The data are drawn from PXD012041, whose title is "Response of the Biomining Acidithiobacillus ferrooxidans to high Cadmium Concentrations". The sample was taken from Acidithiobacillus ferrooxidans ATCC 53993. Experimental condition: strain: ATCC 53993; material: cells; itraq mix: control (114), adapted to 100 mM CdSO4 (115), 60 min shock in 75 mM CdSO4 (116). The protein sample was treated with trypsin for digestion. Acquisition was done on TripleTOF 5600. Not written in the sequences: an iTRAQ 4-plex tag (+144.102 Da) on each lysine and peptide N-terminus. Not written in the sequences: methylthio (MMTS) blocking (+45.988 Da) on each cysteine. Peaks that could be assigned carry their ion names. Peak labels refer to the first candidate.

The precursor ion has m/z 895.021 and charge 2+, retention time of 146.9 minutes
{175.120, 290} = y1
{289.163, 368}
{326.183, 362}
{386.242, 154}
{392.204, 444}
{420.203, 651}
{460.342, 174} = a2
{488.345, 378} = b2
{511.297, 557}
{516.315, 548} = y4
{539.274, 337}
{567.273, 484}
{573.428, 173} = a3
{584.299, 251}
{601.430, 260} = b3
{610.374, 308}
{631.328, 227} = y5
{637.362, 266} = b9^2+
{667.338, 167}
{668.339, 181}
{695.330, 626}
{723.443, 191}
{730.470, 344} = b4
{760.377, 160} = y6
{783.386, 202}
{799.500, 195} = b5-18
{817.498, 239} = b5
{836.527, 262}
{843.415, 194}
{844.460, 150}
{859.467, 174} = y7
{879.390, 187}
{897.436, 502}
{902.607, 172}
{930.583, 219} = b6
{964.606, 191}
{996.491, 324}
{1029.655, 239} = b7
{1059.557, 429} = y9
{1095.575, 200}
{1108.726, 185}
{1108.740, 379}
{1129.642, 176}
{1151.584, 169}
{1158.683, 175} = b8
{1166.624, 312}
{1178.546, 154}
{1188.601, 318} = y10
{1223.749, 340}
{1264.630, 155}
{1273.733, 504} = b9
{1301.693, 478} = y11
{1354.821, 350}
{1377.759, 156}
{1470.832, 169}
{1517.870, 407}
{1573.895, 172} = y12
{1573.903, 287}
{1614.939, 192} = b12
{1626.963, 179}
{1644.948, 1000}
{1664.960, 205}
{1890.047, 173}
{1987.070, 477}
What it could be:
1. AKLESLVEDLIDR, probability 0.50
2. AKLESLVEDIIDR, probability 0.50
Leucine and isoleucine cannot be told apart here.